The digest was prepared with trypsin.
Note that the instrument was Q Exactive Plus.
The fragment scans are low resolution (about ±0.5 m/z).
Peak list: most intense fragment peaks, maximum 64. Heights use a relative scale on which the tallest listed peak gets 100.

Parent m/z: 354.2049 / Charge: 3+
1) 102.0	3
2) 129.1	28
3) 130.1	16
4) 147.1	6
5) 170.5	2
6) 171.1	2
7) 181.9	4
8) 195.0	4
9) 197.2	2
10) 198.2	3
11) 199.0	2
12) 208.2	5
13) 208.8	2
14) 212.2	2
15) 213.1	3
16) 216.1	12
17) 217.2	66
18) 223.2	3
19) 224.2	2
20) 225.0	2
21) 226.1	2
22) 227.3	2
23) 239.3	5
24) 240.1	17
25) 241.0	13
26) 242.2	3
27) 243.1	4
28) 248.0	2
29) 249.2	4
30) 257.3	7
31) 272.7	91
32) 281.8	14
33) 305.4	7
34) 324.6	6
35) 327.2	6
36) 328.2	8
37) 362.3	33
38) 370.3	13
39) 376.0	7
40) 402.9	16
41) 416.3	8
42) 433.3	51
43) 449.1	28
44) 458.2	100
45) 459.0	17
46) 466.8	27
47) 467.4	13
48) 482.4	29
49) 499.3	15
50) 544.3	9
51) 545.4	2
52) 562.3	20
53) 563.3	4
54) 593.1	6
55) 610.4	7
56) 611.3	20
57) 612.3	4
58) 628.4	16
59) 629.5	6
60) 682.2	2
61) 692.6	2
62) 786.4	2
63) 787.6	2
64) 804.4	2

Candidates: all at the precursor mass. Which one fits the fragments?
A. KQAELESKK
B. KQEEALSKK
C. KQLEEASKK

C

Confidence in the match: near certain, 99%
What each peak is: b8++ = 458.2, y5-H2O++ = 272.7, y4++ = 217.2, y4 = 433.3, y3 = 362.3, y1-H2O or b2++ = 129.1, y8++ = 466.8, b5-NH3 = 611.3, y5 = 562.3, b2-NH3 = 240.1, y7++ = 402.9, b5 = 628.4, b4 = 499.3, y5++ = 281.8, b3 = 370.3, y5-H2O = 544.3, b5-H2O = 610.4, y1 = 147.1, b5 iso1 = 629.5, y4-H2O++ = 208.2, y5 iso1 = 563.3, b5-NH3 iso1 = 612.3, b7 = 786.4, y7 = 804.4, y5-H2O iso1 = 545.4